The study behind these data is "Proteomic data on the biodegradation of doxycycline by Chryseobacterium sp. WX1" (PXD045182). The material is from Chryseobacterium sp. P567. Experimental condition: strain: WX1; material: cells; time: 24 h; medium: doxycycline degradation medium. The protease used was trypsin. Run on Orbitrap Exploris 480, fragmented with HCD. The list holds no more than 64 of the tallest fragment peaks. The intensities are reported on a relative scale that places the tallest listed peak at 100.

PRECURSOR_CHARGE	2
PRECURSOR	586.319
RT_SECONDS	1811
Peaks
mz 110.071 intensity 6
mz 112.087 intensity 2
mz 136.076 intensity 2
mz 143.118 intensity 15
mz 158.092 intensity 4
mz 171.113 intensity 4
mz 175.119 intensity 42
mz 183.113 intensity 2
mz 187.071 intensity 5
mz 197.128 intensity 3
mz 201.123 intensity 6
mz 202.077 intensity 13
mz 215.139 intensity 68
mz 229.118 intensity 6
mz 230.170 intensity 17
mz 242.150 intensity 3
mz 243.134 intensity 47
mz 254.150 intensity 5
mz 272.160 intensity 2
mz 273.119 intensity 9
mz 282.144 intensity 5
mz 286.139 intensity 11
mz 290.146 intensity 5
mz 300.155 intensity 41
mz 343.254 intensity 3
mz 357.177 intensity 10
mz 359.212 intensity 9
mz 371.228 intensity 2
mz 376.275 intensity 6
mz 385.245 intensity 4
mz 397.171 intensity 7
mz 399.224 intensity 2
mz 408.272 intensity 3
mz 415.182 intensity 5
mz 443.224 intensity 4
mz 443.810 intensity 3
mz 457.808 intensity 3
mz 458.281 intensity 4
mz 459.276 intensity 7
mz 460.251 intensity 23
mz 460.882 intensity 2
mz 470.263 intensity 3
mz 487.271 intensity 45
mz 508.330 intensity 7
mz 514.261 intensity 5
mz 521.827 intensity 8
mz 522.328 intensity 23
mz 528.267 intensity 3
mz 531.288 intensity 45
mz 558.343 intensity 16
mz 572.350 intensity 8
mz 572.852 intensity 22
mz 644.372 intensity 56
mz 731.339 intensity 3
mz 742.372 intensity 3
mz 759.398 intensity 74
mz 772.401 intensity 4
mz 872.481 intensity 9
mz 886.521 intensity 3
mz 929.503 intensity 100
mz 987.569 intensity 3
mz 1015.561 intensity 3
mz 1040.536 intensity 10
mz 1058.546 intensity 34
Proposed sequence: IEGIDIAGIDR
Assignment confidence: confident
Next best: none found
Formula: C50H86N14O18
Bonds covered: 9 of 10
Protein: UDP-N-acetylglucosamine--N-acetylmuramyl-(pentapeptide) pyrophosphoryl-undecaprenol N-acetylglucosamine transferase (murG, A0AAD0YXQ0)
Position in protein: 58-68
Observed mass: 1170.623 Da
Identified fragments: [(112.087, "R-NH3 immonium"), (143.118, "int GI-CO"), (158.092, "y1-NH3+"), (171.113, "int GI"), (175.119, "y1+"), (187.071, "int EG"), (201.123, "int ID-CO"), (215.139, "a2+"), (229.118, "int ID"), (242.150, "int IAG"), (243.134, "b2+"), (272.160, "a3+"), (273.119, "y2-NH3+"), (282.144, "b3-H2O+"), (286.139, "int GID"), (290.146, "y2+"), (300.155, "b3+"), (357.177, "int DIAG"), (399.224, "int GIDI"), (415.182, "int EGID"), (443.224, "y4-NH3+"), (460.251, "y4+"), (514.261, "y5-NH3+"), (528.267, "b5+"), (531.288, "y5+"), (644.372, "y6+"), (742.372, "y7-NH3+"), (759.398, "y7+"), (872.481, "y8+"), (929.503, "y9+"), (1040.536, "y10-H2O+"), (1058.546, "y10+")]